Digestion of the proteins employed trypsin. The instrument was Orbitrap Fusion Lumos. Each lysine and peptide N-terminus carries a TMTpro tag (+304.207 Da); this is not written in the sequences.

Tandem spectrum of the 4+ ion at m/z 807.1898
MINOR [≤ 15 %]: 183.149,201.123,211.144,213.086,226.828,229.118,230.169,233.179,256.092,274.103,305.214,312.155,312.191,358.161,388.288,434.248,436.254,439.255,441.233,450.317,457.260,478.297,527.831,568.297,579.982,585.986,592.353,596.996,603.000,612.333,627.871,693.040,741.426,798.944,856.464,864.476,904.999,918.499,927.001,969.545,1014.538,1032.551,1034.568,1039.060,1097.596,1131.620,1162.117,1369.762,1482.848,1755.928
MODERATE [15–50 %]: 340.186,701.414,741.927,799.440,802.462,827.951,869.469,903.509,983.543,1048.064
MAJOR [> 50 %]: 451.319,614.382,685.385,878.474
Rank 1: MSKVEADLN(+0.98)GTPIEVETTSYK - 0.98
Elemental formula: C123[13C]21H236N26[15N]6O47S; Calculated mass: 3224.7308 Da; Intensity explained: 87%; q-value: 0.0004; Protein match: Major outer membrane protein (Bd0427, Q6MQN4); Organism: Bdellovibrio bacteriovorus; Precursor neutral mass: 3224.730 Da
Explained peaks: 878.474 is b11²⁺, 451.319 is y1, 614.382 is y2, 685.385 is b7²⁺, 701.414 is y3, 869.469 is b11-H2O²⁺, 741.927 is b8²⁺, 799.440 is b9²⁺, 340.186 is internal-PIE, 1048.064 is b14²⁺, 827.951 is b10²⁺, 802.462 is y4, 903.509 is y5, 983.543 is b13²⁺, 592.353 is b5²⁺, 183.149 is internal-PI-CO, 527.831 is b4²⁺, 627.871 is b6²⁺, 211.144 is internal-PI, 1032.551 is y6, 229.118 is internal-VE, 439.255 is internal-PIEV, 478.297 is b3²⁺, 1097.596 is b15²⁺, 568.297 is internal-PIEVE, 201.123 is internal-VE-CO, 1039.060 is b14-H2O²⁺, 305.214 is cleaved tag, 1014.538 is y6-H2O, 1162.117 is b16²⁺, 1369.762 is b7, 927.001 is b12²⁺, 436.254 is b1, 441.233 is internal-TPIE, 312.191 is internal-TPI, 1482.848 is b8, 1131.620 is y7, 1755.928 is b11, 256.092 is internal-N(+0.98)GT-H2O, 274.103 is internal-N(+0.98)GT, 358.161 is internal-EVE